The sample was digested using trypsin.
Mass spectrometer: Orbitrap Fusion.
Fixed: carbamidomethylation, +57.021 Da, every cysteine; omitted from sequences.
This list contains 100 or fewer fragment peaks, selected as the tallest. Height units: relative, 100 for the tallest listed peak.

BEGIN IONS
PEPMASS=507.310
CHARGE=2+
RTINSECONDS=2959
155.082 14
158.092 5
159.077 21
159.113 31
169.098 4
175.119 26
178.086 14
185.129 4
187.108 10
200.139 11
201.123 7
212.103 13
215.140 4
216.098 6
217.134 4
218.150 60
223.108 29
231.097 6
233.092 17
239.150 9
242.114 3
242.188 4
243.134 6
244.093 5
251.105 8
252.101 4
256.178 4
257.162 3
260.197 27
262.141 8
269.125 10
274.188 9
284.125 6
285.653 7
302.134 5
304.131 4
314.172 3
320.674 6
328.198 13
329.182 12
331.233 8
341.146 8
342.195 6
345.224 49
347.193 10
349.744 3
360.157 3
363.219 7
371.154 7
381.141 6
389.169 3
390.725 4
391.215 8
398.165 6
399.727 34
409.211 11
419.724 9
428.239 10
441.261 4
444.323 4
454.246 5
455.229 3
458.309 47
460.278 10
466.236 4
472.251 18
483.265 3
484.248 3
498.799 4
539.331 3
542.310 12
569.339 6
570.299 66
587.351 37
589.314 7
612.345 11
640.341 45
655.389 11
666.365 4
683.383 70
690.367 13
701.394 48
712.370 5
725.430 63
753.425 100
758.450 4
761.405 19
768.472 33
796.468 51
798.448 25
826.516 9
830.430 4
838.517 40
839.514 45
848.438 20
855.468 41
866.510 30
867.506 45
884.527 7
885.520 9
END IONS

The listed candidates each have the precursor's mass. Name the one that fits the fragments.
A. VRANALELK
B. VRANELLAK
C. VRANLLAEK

(B)

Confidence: 99%
Labelled peaks:
683.383	b6
570.299	b5
218.150	y2
796.468	b7
839.514	a8
867.506	b8
768.472	a7
200.139	y2-H2O
655.389	a6
239.150	b2-NH3
331.233	y3
201.123	y2-NH3
285.653	b5^2
342.195	b6^2
666.365	b6-NH3
758.450	y7
256.178	b2
444.323	y4
441.261	b4
498.799	precursor-NH3^2
Likely interfering peptide: SVERPAIIK, charge 2, m/z 506.81; its peaks: b2 187.108, y2 260.197, b4 472.251, b6 640.341, b7 753.425, y7 826.516, b8 866.510